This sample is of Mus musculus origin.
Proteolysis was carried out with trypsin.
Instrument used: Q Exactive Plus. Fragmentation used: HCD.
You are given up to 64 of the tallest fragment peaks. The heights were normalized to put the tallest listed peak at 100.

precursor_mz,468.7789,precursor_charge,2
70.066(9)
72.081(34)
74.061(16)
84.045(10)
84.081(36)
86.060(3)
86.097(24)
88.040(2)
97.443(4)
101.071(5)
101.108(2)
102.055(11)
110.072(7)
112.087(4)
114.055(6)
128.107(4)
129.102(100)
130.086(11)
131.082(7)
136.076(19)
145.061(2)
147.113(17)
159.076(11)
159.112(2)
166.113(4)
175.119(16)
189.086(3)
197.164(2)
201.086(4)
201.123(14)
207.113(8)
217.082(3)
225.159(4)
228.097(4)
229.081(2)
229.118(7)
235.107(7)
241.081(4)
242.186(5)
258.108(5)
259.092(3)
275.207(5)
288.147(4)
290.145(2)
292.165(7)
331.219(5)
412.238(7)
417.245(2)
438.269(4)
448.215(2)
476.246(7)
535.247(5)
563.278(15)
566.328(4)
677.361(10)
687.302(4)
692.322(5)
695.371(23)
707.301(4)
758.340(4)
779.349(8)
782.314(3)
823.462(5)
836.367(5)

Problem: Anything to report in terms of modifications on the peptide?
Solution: No modification to report.

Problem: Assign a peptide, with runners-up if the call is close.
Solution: LKEQYKK
Confidence in the match: near certain

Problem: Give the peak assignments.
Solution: 129.10 = y1-18; 84.08 = immonium K-17; 86.10 = immonium L/I; 695.37 = y5; 136.08 = immonium Y; 147.11 = y1; 102.06 = immonium E; 130.09 = y1-17; 677.36 = y5-18; 84.05 = immonium E-18; 412.24 = y6(2+); 242.19 = b2; 823.46 = y6; 101.07 = immonium Q; 275.21 = y2; 438.27 = y3; 566.33 = y4; 225.16 = b2-17; 101.11 = immonium K

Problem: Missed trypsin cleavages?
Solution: missed=2; after K2 and K6.